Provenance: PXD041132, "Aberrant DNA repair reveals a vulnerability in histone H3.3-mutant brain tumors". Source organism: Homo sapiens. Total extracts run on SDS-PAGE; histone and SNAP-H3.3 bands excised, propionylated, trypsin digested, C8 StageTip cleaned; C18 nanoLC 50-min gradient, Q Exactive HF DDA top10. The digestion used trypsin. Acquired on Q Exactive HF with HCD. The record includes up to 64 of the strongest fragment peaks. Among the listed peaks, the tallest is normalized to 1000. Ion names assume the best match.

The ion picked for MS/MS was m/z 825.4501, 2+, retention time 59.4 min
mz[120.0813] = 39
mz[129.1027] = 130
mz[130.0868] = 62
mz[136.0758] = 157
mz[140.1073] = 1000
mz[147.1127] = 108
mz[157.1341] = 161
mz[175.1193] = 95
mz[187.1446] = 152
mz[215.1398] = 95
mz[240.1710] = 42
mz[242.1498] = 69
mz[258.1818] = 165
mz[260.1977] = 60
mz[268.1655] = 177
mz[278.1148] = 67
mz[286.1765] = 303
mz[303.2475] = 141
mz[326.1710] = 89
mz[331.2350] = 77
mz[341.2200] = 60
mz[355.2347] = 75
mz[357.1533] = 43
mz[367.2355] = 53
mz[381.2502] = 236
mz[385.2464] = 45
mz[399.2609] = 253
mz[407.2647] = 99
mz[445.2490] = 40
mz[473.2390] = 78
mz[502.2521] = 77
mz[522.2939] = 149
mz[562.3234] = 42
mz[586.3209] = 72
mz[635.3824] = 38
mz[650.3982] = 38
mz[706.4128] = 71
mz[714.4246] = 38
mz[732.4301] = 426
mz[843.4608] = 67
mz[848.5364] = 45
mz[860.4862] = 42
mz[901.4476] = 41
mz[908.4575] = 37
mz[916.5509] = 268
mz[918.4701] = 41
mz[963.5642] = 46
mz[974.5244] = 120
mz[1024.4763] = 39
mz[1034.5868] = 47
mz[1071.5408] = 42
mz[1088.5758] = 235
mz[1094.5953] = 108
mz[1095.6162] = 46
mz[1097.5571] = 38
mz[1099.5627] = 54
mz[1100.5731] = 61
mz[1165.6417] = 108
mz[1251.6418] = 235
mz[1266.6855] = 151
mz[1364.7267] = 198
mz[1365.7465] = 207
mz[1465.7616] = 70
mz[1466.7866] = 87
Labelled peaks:
* 120.0813 = immonium F
* 129.1027 = y(1)-18
* 130.0868 = y(1)-17
* 136.0758 = immonium Y
* 147.1127 = y(1)
* 157.1341 = a(1)
* 187.1446 = TL-28 internal
* 215.1398 = TL internal
* 258.1818 = a(2)
* 260.1977 = y(2)
* 268.1655 = b(2)-18
* 278.1148 = YN internal
* 286.1765 = b(2)
* 326.1710 = PID internal
* 357.1533 = NNQ internal
* 381.2502 = b(3)-18
* 399.2609 = b(3)
* 407.2647 = y(3)
* 473.2390 = PIDF internal
* 522.2939 = y(4)
* 562.3234 = b(4)
* 586.3209 = PIDFL internal
* 635.3824 = y(5)
* 714.4246 = y(6)-18
* 732.4301 = y(6)
* 843.4608 = y(7)-17
* 860.4862 = y(7)
* 901.4476 = b(7)-17
* 918.4701 = b(7)
* 974.5244 = y(8)
* 1071.5408 = y(9)-17
* 1088.5758 = y(9)
* 1251.6418 = y(10)
* 1364.7267 = y(11)
* 1465.7616 = y(12)
Candidate: K[+56.0262]TLYNNQPIDFLK 90%
Modified residues: propionylation on K1
Elemental formula: C77H120N18O22
Calculated monoisotopic mass: 1648.8825 Da
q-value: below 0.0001
Protein's organism: Homo sapiens
Order not shown by the fragments: none